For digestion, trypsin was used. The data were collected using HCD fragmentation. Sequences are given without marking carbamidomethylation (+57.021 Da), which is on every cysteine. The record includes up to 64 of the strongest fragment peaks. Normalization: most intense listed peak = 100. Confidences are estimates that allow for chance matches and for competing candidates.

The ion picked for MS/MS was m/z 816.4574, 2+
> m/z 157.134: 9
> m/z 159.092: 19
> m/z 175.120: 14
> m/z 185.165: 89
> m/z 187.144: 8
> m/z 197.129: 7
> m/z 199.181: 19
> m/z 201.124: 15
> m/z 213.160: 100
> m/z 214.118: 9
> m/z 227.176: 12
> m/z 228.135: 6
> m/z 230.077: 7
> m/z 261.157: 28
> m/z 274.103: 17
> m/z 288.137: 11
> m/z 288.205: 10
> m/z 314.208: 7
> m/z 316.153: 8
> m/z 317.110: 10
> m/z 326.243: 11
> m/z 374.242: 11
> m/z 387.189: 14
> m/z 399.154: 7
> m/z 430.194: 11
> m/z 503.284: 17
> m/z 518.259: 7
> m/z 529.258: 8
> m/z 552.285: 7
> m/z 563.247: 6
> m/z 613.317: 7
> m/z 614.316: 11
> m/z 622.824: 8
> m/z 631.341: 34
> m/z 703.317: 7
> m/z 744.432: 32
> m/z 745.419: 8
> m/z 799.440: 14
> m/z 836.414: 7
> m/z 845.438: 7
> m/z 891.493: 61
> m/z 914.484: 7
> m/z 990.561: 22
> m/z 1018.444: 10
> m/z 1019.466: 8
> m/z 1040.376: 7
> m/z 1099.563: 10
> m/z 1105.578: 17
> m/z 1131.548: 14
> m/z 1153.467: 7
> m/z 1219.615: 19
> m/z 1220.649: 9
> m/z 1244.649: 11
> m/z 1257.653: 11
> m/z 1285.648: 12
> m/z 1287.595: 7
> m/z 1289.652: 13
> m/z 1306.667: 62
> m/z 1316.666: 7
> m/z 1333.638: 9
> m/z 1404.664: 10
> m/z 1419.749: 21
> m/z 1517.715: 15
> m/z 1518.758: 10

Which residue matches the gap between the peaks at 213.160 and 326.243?
The gap comes to 113.083. The residue that fits is leucine or isoleucine (L/I), residue mass 113.084.

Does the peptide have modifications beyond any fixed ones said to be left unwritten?
No modification to report.

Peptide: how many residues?
A total of 14 residues.

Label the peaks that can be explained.
b2 = 213.160 | a2 = 185.165 | y11 = 1306.667 | y7 = 891.493 | y5 = 631.341 | y6 = 744.432 | y2 = 261.157 | y8 = 990.561 | y12 = 1419.749 | y10 = 1219.615 | int. LL-CO = 199.181 | y9 = 1105.578 | y4 = 503.284 | int. LS = 201.124 | y11-NH3 = 1289.652 | int. LL = 227.176 | y5-NH3 = 614.316 | b3 = 326.243 | int. LSND = 430.194 | y3 = 374.242 | int. SND = 317.110 | int. ND = 230.077 | int. FIQE = 518.259 | int. LLS = 314.208 | int. LN = 228.135

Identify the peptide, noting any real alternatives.
VLLSNDVFIQELNK [99%]